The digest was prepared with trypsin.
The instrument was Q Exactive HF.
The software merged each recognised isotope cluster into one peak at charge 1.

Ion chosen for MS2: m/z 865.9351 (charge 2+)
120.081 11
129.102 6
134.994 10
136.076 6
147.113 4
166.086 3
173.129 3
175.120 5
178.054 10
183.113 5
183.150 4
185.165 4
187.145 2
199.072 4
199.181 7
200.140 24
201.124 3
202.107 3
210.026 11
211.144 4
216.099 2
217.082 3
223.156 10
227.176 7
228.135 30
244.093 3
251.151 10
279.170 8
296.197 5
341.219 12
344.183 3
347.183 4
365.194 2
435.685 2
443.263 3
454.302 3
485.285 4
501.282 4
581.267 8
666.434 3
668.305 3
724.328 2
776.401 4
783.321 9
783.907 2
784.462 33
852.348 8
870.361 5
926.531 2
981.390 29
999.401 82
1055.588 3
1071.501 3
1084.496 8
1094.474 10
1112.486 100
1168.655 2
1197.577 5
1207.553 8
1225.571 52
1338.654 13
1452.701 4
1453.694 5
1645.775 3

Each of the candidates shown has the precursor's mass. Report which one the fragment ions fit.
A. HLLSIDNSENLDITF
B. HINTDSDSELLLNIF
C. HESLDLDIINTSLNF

B, which is HINTDSDSELLLNIF. b and y ions matched in the spectrum: 2 for A, 14 for B and 2 for C.

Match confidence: 0.99
Ions assigned: 120.08 is imm F, 166.09 is y1, 199.07 is internal TD-H2O, 199.18 is internal LL-CO, 200.14 is internal IN-CO, 216.10 is internal NT, 217.08 is internal TD, 223.16 is a2, 227.18 is internal LL, 228.14 is internal IN, 251.15 is b2, 279.17 is y2, 341.22 is internal LLN, 347.18 is b3-H2O, 365.19 is b3, 435.69 is b8^2, 454.30 is internal LLLN, 581.27 is b5, 668.31 is b6, 783.32 is b7, 852.35 is b8-H2O, 870.36 is b8, 981.39 is b9-H2O, 999.40 is b9, 1084.50 is a10, 1094.47 is b10-H2O, 1112.49 is b10, 1197.58 is a11, 1207.55 is b11-H2O, 1225.57 is b11, 1338.65 is b12, 1452.70 is b13, 1453.69 is b13 13C